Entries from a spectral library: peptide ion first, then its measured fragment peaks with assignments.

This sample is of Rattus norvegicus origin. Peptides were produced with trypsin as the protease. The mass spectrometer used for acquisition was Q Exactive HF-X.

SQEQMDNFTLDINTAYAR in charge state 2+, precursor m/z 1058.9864
212.1000 5
216.1000 81 b2+
217.1000 6
230.0800 5
240.1000 24 internal QE-H2O
241.0800 11
246.1600 26 y2+
258.1100 25 internal QE
310.1000 5
327.1300 7 b3-H2O+
328.1100 12 b3-NH3+
345.1400 40 b3+
346.1500 7
361.1200 7 internal MDN
362.1700 17
369.1400 11
371.1400 7
375.1300 7
386.1700 6 internal QEQ
409.2200 37 y3+
420.1500 6
438.1600 5
456.1700 13 b4-NH3+
472.1500 5
473.2000 25 b4+
480.2600 26 y4+
486.1700 6
504.1800 7 internal EQMD
511.2100 6
528.2400 7
581.3000 25 y5+
601.1900 5
604.2400 11 b5+
619.2200 9
678.3200 7 y6-NH3+
685.2300 5
695.3500 63 y6+
702.2500 6 b6-NH3+
719.2700 7 b6+
720.2600 5
747.2700 5
808.4300 75 y7+
816.2800 7 b7-NH3+
877.9100 5 y15-H2O++
906.4300 5 y8-NH3+
923.4600 77 y8+
963.3500 6 b8-NH3+
980.3700 8 b8+
1036.5400 56 y9+
1119.5900 6 y10-H2O+
1120.5699 6 y10-NH3+
1137.5900 100 y10+
1284.6600 45 y11+
1381.6801 6 y12-NH3+
1398.7000 40 y12+
1496.7000 9 y13-NH3+
1513.7300 52 y13+
1627.7200 5 y14-NH3+
1644.7700 36 y14+
1755.8000 7 y15-NH3+
1772.8400 7 y15+
1773.8101 8
1901.8900 6 y16+
1902.8600 6
Estimated confidence: confident

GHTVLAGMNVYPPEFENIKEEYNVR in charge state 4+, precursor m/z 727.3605
227.1000 6
233.1300 6
246.0900 3 internal MN
261.1300 4
278.1200 3 b3-H2O+
296.1300 5 b3+
303.1100 3 internal GMN
324.1500 4
374.1700 3 internal PEF
377.1900 4 b4-H2O+
395.2000 5 b4+
441.2200 3 b9++
469.2400 2 y7++
471.2300 3
481.7500 2 b10-H2O++
490.7500 4 b10++
503.2100 3 internal PEFE
508.2900 7 b5+
551.2900 7 y4+
552.3000 2
556.2700 4 y13+++
561.3200 4 b6-H2O+
579.3200 10 b6+
588.6300 12 y14+++
600.2600 4
617.2500 3
618.3500 3
636.3500 15 b7+
680.3400 7 y5+
681.3300 3
714.3100 4 internal PPEFEN
720.8600 5 y11++
730.3400 3 internal PEFENI
749.3800 2 b8-H2O+
767.3900 11 b8+
785.3800 4 y12++
799.4000 3
809.3800 15 y6+
825.4000 4 y13-NH3++
825.8900 3
827.3900 4
829.4100 2
833.9100 30 y13++
853.4300 3 a9+
863.4200 3 b9-H2O+
873.4300 3 y14-H2O++
873.9200 6 y14-NH3++
881.4300 24 b9+
882.4300 100 y14++
884.4300 3
937.4800 15 y7+
939.4700 2
955.4700 3 y15-NH3++
962.4800 2 b10-H2O+
963.9700 5 y15++
964.4700 7 y15++ isotope
980.5000 14 b10+
1050.5601 4 y8+
1051.5500 2
1164.6000 7 y9+
1293.6500 5 y10+
1440.7100 5 y11+
1569.7400 3 y12+
1666.8000 10 y13+
Estimated confidence: confident

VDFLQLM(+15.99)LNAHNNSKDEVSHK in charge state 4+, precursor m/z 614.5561
201.1200 45
207.1100 35
214.1500 20
215.1000 88 b2+
225.1000 29
225.1200 17
229.1200 17
233.1600 83
234.1200 21
235.1100 100
242.1500 54
244.1600 17
249.1200 31
253.0900 40
261.1300 21
261.1600 28
263.1000 62
266.1600 19 y2-H2O+
277.1200 27
284.1700 34 y2+
316.1600 18
331.1700 18
362.1700 49 b3+
371.2000 30 y3+
372.1600 33
389.2200 25 internal FLQ
453.7400 19
494.2600 29
579.2800 21 y10++
599.3100 26 y5+
600.2900 19
633.9800 29
634.3200 37
647.8100 35 y11++
648.8000 51
649.3100 54
654.9900 62
655.3200 97
682.3600 26
683.3300 26 y12++
683.8300 30 y12++ isotope
696.3500 17
714.3400 32 y6+
733.3600 35
740.3500 45 y13++
788.3800 21 y14-NH3++
788.8700 22
795.4400 19
796.9000 51 y14++
797.3900 44
802.3500 44
803.3500 54
838.4100 55 y15-CH4SO++
861.3900 18 y15-H2O++
870.4000 42 y15++
886.4300 17
894.9500 33 y16-CH4SO++
895.4500 44 y16-CH4SO++ isotope
906.4600 23
918.4200 20
926.9500 44 y16++
951.4700 22
982.4700 32 y17-NH3++
1157.5400 24 y10+
Estimated confidence: confident

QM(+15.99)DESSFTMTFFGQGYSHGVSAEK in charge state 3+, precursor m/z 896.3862
221.1300 16
223.1100 13
226.1500 73
230.1500 43
244.1700 37
245.0800 43
249.1200 16
258.1400 14 y2-H2O+
259.0700 38 b2-NH3+
276.1600 14 y2+
316.1300 17
324.1600 23
332.1100 16 internal DES
342.1300 16
347.1900 13 y3+
358.2100 12
374.1000 60 b3-NH3+
380.1400 13
415.2300 30
434.2200 42 y4+
462.6800 12
503.1400 32 b4-NH3+
516.2800 29
526.2500 15
549.3100 13
573.2600 13 y11-NH3++
590.3100 45 y6+
610.2900 17 y12++
617.3300 17
639.3300 14
652.3500 36
665.2800 18
674.3500 66
675.3400 17
683.8200 20 y13++
684.3300 17
708.8900 19
727.3700 30 y7+
757.3600 12 y14++
761.3800 72
778.4400 19
814.4100 36 y8+
823.2900 14 b7-H2O+
849.3900 13
862.4300 100
890.4200 23
924.3300 19 b8-H2O+
925.3200 13 b8-NH3+
962.4900 17
977.4700 14 y9+
1003.5100 22
1009.5000 57
1034.4900 57 y10+
1074.5601 39
1145.5300 18 y11-NH3+
1160.4800 19
1187.6300 22
1219.5699 70 y12+
1299.6700 21
1300.6899 18
1303.7200 18
1366.6400 48 y13+
1513.7100 20 y14+
1614.7500 17 y15+
Estimated confidence: confident